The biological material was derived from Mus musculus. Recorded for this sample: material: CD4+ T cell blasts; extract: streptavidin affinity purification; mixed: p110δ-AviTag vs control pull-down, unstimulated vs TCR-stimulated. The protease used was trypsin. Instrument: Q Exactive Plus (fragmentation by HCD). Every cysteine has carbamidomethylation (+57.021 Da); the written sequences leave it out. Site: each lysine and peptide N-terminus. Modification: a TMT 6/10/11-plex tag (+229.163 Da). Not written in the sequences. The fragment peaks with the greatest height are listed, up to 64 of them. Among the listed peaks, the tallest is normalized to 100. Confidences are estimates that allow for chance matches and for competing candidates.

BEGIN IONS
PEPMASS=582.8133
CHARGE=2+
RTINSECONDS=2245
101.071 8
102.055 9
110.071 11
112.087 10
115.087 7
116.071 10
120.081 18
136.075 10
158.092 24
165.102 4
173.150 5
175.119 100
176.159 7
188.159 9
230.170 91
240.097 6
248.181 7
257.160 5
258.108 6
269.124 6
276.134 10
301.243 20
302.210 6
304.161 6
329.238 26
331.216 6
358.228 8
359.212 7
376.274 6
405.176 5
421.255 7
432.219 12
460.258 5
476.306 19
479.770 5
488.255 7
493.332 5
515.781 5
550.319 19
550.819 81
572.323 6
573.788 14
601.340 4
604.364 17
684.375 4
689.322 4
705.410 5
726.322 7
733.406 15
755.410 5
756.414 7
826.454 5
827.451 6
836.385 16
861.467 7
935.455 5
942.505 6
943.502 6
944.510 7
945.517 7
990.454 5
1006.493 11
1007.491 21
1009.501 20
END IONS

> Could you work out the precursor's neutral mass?
First m/z − 1.00728, then × 2: 1163.612 Da.

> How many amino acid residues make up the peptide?
7 amino acid residues.

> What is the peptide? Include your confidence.
VFQEQER (almost certain)

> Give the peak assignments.
y1 at 175.119; y2 at 304.161; y3 at 432.219; y5 at 689.322; y6 at 836.385; b1 at 329.238; b2 at 476.306; b3 at 604.364; b4 at 733.406; b5 at 861.467; y1-NH3 at 158.092; a1 at 301.243; a4 at 705.410; internal FQE at 405.176; imm Q at 101.071; imm E at 102.055; imm R-NH3 at 112.087; imm F at 120.081; whole tag at 230.170